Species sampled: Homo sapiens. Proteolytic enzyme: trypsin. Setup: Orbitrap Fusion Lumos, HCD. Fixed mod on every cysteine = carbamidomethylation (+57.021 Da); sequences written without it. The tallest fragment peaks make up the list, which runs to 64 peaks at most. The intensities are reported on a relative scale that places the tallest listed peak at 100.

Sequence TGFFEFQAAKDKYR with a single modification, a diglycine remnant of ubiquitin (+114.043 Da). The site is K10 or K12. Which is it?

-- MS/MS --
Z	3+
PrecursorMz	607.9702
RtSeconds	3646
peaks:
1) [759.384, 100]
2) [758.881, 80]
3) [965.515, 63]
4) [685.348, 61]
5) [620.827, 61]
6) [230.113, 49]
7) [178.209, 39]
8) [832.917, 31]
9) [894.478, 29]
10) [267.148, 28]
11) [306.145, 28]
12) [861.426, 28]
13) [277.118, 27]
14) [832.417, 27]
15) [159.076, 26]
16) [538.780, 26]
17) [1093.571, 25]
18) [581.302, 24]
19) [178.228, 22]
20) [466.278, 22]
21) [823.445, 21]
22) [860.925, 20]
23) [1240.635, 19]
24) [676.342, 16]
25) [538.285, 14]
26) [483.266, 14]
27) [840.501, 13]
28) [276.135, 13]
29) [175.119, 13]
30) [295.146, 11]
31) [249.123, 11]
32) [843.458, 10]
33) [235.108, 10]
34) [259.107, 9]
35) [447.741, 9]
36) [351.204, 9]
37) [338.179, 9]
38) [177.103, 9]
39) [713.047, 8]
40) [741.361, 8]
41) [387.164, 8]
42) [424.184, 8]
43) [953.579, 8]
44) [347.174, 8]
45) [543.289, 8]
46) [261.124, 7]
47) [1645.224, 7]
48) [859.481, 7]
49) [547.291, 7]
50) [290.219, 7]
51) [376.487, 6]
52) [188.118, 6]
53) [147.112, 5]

The modification is assigned to K10: TGFFEFQAAK[GG]DKYR. Ion(s) y3 at 466.278 and y4 at 581.302: match for K10, no match for K12.

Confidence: 99%
Labelled peaks: b2 (159.076), y1 (175.119), int(FE-CO) (249.123), int(FE-H2O) (259.107), int(FF-CO) (267.148), int(FQ) (276.135), int(FE) (277.118), int(FF) (295.146), b3 (306.145), y2 (338.179), int(FQA) (347.174), int(FFE) (424.184), y6²⁺ (447.741), y3 (466.278), y7²⁺ (483.266), y8-H2O²⁺ (538.285), y8-NH3²⁺ (538.780), y8²⁺ (547.291), y4 (581.302), y9²⁺ (620.827), y10-H2O²⁺ (676.342), y10²⁺ (685.348), y11²⁺ (758.881), y11²⁺ M+1 (759.384), y5 (823.445), y12²⁺ (832.417), y12²⁺ M+1 (832.917), y13²⁺ (860.925), y13²⁺ M+1 (861.426), y6 (894.478), y7 (965.515), y8 (1093.571), y9 (1240.635)